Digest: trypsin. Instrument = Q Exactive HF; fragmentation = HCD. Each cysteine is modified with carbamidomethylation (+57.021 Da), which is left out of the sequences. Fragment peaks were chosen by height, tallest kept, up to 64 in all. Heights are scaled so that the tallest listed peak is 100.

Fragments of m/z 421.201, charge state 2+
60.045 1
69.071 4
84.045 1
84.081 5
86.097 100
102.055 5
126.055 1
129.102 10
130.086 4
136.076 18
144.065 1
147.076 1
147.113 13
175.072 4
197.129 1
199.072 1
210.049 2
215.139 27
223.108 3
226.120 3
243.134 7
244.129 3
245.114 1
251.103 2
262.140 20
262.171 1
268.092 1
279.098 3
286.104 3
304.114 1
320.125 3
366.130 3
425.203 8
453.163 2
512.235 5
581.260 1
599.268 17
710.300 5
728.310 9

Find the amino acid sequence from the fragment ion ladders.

Taking the precursor at m/z 421.201 with its charge of 2+, we get a neutral mass of 840.387 Da.

y-ion ladder, read starting at the C-terminus, from H2O plus a proton (19.018):
y1 147.113: +128.095 = K
y2 262.140: +115.027 = D
y3 425.203: +163.063 = Y
y4 512.235: +87.032 = S
y5 599.268: +87.033 = S
y6 728.310: +129.042 = E
From the last y ion to the whole peptide (MH+): 113.08 = L/I

The spectrum is assigned to IESSYDK, calculated mass 840.387 Da. Telling L from I takes more than these masses.

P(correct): 99%
Ion assignments:
- 147.113: y1
- 262.140: y2
- 425.203: y3
- 512.235: y4
- 599.268: y5
- 728.310: y6
- 243.134: b2
- 129.102: y1-H2O
- 130.086: y1-NH3
- 244.129: y2-H2O
- 245.114: y2-NH3
- 581.260: y5-H2O
- 710.300: y6-H2O
- 215.139: a2
- 147.076: internal SS-CO
- 175.072: internal SS
- 223.108: internal SY-CO
- 251.103: internal SY
- 279.098: internal YD
- 286.104: internal ESS-H2O
- 304.114: internal ESS
- 366.130: internal SYD
- 453.163: internal SSYD
- 60.045: Imm-S
- 84.045: Imm-E-H2O
- 84.081: Imm-K-NH3
- 86.097: Imm-L/I
- 102.055: Imm-E
- 136.076: Imm-Y